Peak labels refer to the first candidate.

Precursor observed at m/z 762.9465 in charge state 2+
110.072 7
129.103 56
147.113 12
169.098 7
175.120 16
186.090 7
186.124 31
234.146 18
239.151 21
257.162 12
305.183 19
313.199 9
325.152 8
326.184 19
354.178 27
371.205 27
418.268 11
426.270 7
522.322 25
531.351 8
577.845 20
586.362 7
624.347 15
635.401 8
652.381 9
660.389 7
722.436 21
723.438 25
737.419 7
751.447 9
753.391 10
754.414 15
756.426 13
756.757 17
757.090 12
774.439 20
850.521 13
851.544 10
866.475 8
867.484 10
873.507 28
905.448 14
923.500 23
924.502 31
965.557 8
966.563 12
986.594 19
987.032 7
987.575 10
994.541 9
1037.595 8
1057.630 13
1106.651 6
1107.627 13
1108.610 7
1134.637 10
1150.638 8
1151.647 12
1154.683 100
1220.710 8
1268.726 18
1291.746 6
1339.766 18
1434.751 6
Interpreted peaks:
y1 147.113
y2 234.146
y3 305.183
y4 418.268
y5 531.351
y7 774.439
y8 873.507
y9 986.594
y10 1057.630
y11 1154.683
y11++ 577.845
y12 1268.726
y13 1339.766
b2 186.124
b3 257.162
b4 371.205
b7 652.381
b8 751.447
b10 994.541
b11 1107.627
b12 1220.710
b13 1291.746
y1-H2O 129.103
y7-H2O 756.426
b2-NH3 169.098
b3-H2O 239.151
b4-NH3 354.178
Assignment: GKANPALVNELLASK
ID confidence: 99%
PTMs: none
Calculated monoisotopic mass: 1523.8671 Da
Mass error: +7.4 ppm
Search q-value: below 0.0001
Taxon: Nitratidesulfovibrio vulgaris
Neutral mass: 1523.878 Da

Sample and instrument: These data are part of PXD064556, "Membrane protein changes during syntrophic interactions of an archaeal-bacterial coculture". The study's record names Nitratidesulfovibrio vulgaris str. Hildenborough and Methanococcus maripaludis S2. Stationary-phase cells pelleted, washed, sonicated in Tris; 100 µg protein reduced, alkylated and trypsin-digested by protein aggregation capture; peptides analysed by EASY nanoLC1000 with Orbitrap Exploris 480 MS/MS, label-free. The sample: material: whole cells; medium: CCMA medium, anaerobic, 37 °C; time: stationary phase. Peptides were generated by digestion with trypsin. Data were collected with HCD fragmentation on Orbitrap Exploris 480.